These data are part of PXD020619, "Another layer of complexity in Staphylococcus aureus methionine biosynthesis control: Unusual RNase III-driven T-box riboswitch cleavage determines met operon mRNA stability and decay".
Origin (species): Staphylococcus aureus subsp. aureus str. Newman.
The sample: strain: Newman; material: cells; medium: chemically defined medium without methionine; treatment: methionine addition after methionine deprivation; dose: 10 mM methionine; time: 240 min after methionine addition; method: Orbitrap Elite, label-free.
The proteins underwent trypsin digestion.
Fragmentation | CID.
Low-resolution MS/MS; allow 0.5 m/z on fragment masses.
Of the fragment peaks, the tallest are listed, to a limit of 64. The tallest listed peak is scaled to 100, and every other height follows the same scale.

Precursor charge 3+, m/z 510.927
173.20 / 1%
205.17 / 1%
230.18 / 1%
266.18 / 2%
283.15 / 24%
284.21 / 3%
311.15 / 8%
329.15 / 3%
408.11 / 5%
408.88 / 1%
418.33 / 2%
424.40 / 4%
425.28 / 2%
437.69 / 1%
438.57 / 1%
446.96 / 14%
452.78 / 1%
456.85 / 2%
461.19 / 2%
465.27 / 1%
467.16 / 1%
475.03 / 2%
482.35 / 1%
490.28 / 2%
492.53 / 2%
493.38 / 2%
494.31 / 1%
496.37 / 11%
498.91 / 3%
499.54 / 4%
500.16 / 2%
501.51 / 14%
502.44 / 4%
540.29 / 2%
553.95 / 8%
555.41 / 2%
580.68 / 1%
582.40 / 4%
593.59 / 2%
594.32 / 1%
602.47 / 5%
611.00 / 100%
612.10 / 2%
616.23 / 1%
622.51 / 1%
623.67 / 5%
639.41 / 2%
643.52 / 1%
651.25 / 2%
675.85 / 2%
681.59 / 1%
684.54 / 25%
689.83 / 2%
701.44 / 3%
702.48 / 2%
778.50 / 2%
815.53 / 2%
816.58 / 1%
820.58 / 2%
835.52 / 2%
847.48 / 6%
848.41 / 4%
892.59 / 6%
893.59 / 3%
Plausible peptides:
1. YFNDVPNAVAH(cam)VK [medium]
Peak assignments: y11 2+ at 611.00; a2 at 283.15; y8 2+ at 446.96; y9 2+ at 496.37; y10 2+ at 553.95; b2 at 311.15; y8 at 892.59; y8 isotope at 893.59; b5 at 639.41; y4-H2O at 493.38